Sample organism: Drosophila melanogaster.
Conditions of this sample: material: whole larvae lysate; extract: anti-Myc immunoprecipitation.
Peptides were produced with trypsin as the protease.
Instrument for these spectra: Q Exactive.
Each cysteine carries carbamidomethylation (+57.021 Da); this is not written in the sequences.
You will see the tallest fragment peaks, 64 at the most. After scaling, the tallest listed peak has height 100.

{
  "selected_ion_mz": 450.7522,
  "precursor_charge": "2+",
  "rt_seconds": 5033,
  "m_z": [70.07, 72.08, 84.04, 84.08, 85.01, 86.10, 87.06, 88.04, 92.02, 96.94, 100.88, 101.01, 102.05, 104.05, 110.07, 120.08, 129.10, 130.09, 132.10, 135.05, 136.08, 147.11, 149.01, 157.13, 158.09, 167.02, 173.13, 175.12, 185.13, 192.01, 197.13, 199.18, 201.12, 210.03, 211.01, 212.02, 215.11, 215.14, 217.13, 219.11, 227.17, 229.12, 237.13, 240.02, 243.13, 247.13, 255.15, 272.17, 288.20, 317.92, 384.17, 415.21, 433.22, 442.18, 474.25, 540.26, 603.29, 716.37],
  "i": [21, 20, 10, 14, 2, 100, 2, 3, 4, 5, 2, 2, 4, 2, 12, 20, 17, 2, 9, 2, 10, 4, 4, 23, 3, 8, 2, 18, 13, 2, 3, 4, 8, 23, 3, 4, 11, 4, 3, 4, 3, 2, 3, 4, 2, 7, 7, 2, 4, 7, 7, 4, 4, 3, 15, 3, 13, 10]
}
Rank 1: ALLEAMPR
Estimated probability: 95%
PTMs: none
Monoisotopic mass: 899.4899 Da
Matched intensity: 50%
Backbone bonds with an ion: 5 of 7
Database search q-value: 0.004
Organism: Drosophila melanogaster
Residues whose order the peaks leave open: A1-L2, A5-M6
Peaks accounted for: {"L/I immonium": 86.10, "a2": 157.13, "P immonium": 70.07, "y1": 175.12, "y4": 474.25, "b2": 185.13, "y5": 603.29, "y6": 716.37, "E-18 immonium": 84.04, "y2-17": 255.15, "int. LE-28": 215.14, "E immonium": 102.05, "int. LL-28": 199.18, "y1-17": 158.09, "int. LL": 227.17, "M immonium": 104.05, "y4-17(2+)": 229.12, "y2": 272.17, "int. LE": 243.13}